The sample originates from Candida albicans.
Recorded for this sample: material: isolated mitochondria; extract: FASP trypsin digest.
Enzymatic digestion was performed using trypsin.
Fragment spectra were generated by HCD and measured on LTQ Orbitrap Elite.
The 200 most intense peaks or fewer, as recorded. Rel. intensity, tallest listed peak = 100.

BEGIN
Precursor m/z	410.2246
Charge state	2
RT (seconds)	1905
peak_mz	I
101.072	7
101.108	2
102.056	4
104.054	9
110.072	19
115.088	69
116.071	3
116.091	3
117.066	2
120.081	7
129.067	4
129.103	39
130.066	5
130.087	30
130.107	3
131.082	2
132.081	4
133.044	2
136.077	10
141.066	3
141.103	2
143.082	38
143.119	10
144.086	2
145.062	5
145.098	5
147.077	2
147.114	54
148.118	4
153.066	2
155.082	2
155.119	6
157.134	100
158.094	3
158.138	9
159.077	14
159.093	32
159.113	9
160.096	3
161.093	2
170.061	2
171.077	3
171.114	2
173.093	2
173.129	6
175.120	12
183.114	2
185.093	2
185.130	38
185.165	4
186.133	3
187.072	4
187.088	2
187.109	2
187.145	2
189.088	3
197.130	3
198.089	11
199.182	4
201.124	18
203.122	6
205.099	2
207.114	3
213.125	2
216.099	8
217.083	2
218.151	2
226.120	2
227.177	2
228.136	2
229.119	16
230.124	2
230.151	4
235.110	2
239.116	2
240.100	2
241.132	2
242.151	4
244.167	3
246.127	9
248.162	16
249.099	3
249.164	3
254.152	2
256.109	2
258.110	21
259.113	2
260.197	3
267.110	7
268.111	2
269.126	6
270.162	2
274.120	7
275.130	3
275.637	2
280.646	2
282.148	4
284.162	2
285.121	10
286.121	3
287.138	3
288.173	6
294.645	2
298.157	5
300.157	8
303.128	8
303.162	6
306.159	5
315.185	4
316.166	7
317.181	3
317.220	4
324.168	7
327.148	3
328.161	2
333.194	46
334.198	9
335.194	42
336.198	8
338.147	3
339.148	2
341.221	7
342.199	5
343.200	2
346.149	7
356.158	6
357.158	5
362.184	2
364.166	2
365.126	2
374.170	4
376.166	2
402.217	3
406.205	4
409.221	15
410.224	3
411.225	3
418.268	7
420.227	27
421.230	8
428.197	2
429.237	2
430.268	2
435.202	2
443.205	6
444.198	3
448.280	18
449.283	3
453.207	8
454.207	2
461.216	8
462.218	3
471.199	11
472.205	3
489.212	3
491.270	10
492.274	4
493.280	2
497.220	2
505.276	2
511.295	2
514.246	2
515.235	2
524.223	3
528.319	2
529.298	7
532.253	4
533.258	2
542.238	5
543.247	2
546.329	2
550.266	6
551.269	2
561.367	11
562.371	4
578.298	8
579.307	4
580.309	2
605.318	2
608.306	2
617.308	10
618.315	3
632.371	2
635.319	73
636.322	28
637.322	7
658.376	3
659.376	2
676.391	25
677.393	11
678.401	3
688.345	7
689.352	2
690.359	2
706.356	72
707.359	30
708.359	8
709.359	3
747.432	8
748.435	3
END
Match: LAGSASWK
Reliability: 99%
Not ruled out: nothing close
Modifications: none
Formula: C37H58N10O11
Calculated mass: 818.4287 Da
Precursor error: +7.3 ppm
Share of listed intensity explained: 47%
Backbone bonds with an ion: 6 of 7
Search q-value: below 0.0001
Source protein: Hgt8p (HGT8, A0A1D8PG82)
Protein positions: 290-297
Organism: Candida albicans
Observed mass: 818.435 Da
Fragment matches:
101.072: internal AG-CO
101.108: imm. K
117.066: internal GS-CO
129.067: internal AG
129.103: y1-H2O+
130.087: y1-NH3+
130.107: y1-H2O+ 13C
131.082: internal SA-CO
141.066: internal SA-H2O
145.062: internal GS
147.114: y1+
148.118: y1+ 13C
157.134: a2+
158.138: a2+ 13C
159.077: internal SA
159.093: imm. W
160.096: imm. W 13C
185.130: b2+
186.133: b2+ 13C
198.089: internal AGS-H2O
216.099: internal AGS
242.151: b3+
246.127: internal SW-CO
256.109: internal SW-H2O
274.120: internal SW
280.646: y5-H2O++
287.138: internal AGSA
315.185: y2-H2O+
316.166: y2-NH3+
333.194: y2+
334.198: y2+ 13C
402.217: y3-H2O+
410.224: precursor++
420.227: y3+
421.230: y3+ 13C
578.298: y5+
617.308: y6-H2O+
618.315: y6-H2O+ 13C
635.319: y6+
636.322: y6+ 13C
637.322: y6+ 13C2
688.345: y7-H2O+
689.352: y7-H2O+ 13C
690.359: y7-H2O+ 13C2
706.356: y7+
707.359: y7+ 13C
708.359: y7+ 13C2
709.359: y7+ 13C3
Probably mixed in: AADLISTK, charge 2, m/z 409.74; its peaks: b2+ 143.082, y2+ 248.162, b3+ 258.110, y3+ 335.194, y4+ 448.280, y5+ 561.367, y6+ 676.391, y7+ 747.432